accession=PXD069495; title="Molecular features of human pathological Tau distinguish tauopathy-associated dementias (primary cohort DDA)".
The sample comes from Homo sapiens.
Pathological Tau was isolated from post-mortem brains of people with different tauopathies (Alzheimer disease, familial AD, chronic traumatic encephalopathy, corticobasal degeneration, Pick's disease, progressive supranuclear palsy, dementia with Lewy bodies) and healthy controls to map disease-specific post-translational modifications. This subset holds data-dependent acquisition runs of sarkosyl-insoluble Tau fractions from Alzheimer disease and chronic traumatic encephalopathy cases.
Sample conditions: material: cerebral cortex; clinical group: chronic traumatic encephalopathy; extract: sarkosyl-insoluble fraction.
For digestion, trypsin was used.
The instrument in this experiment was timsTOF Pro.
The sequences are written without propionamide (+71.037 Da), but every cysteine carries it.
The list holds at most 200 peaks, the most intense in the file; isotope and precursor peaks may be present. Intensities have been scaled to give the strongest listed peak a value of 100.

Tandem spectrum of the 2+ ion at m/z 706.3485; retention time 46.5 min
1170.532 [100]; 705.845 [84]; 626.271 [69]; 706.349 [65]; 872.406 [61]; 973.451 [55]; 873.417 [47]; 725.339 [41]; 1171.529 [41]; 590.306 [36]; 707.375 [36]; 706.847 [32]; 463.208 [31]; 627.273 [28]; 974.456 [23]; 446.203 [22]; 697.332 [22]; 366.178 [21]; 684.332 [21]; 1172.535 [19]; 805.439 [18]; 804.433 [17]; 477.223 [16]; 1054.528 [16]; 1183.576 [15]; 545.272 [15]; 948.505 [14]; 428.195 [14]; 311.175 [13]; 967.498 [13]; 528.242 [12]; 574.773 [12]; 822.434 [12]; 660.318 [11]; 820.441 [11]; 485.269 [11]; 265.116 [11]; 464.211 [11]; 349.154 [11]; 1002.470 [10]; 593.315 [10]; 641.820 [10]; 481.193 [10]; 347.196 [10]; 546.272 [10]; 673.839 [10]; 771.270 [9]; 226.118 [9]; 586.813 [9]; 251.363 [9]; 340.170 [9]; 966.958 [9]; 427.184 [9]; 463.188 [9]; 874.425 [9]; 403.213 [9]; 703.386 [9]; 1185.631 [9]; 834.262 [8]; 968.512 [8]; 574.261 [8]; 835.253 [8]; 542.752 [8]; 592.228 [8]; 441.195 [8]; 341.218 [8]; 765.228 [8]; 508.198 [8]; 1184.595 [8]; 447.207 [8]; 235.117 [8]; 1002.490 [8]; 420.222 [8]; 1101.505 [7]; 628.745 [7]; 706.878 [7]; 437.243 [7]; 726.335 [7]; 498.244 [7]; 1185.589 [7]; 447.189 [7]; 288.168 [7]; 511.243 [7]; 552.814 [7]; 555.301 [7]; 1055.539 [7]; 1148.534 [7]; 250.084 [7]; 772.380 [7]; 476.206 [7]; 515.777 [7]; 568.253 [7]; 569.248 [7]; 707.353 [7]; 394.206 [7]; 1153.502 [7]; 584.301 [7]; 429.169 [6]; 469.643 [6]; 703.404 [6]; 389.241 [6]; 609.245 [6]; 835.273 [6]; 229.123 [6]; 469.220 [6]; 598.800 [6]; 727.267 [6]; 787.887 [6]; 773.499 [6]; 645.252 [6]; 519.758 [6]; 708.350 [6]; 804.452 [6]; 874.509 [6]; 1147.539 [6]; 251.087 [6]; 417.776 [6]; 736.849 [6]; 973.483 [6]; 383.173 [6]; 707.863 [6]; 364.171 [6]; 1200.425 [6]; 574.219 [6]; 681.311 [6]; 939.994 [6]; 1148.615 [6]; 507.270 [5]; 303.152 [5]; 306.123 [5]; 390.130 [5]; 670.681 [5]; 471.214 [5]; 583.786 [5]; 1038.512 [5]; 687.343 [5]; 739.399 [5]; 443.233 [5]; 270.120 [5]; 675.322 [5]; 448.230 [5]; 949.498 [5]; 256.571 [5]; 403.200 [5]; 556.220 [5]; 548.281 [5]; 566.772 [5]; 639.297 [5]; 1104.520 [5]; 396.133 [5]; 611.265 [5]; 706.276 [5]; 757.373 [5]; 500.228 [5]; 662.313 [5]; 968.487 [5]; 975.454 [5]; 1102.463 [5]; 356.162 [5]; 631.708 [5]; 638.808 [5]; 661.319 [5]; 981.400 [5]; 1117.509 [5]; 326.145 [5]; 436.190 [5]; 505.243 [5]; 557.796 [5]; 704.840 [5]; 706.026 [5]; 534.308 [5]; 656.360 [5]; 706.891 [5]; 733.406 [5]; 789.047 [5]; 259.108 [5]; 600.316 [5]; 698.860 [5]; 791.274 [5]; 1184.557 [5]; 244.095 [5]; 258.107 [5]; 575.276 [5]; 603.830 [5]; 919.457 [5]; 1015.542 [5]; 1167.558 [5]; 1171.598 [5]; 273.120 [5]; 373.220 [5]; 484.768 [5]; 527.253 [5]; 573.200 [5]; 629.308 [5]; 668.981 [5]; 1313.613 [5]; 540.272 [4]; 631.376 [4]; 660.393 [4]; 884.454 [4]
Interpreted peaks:
229.123  b2
394.206  y6-NH3++
427.184  b4-H2O
477.223  y3
583.786  y9-NH3++
590.306  y4
697.332  parent-H2O++
703.386  y5
706.349  parent++
706.847  parent++ M+1
707.353  parent++ M+2
804.433  y6
805.439  y6 M+1
967.498  y7
1054.528  y8
1055.539  y8 M+1
1183.576  y9
Peptide: VEESYTILCQR
Certainty: 90%
Modifications: only the fixed ones; Molecular formula: C60H98N16O21S; Cleavages seen: 7 of 10; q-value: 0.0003; Species: Homo sapiens; Precursor neutral mass: 1410.682 Da; Residues whose order the peaks leave open: V1-E2, C9-R11